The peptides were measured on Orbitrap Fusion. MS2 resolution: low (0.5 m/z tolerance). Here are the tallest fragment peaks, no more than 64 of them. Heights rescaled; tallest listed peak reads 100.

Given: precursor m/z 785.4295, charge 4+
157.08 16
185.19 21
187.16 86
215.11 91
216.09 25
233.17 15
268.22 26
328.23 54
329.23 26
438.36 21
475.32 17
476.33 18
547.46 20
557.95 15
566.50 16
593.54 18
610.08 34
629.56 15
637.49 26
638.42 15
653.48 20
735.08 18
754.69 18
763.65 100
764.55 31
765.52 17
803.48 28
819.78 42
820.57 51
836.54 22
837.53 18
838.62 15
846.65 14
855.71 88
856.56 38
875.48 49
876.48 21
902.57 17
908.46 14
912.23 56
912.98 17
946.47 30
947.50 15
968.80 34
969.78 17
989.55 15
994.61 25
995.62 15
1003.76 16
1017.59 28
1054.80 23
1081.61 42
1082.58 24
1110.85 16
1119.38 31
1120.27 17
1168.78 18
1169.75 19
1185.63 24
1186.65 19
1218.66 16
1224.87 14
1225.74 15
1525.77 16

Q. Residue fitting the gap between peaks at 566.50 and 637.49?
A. The distance between the peaks is 70.99, which fits the residue mass of alanine (A), 71.04.

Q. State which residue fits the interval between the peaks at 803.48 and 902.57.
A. Delta = 99.09; match: valine (V) (residue mass 99.07).

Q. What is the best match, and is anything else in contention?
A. DVLFSQLVETALLALGYSHSSAAQAQGIIK[Label:13C(6)15N(2)]
Est. probability: 99%

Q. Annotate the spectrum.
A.
- 187.16: a2
- 215.11: b2
- 268.22: y2
- 328.23: b3
- 438.36: y4
- 475.32: b4
- 566.50: y5
- 610.08: y12²⁺
- 637.49: y6
- 653.48: y13²⁺
- 735.08: y14²⁺
- 763.65: y15²⁺
- 765.52: y7
- 803.48: b7
- 819.78: y16²⁺
- 836.54: y8
- 846.65: y17-H2O²⁺
- 855.71: y17²⁺
- 902.57: b8
- 912.23: y18²⁺
- 968.80: y19²⁺
- 994.61: y10
- 995.62: y10 M+1
- 1054.80: y21²⁺
- 1081.61: y11
- 1082.58: y11 M+1
- 1119.38: y22²⁺
- 1168.78: y23²⁺
- 1185.63: b11-H2O
- 1218.66: y12
- 1525.77: y15

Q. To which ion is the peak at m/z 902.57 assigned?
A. m/z 902.57 is assigned as b8, that is, the first 8 residues (DVLFSQLV), charge 1+.

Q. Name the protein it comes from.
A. DNA-binding protein SATB2 (SATB2, Q9UPW6), residues 90 to 119.

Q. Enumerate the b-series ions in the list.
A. b2, b3, b4, b7 and b8.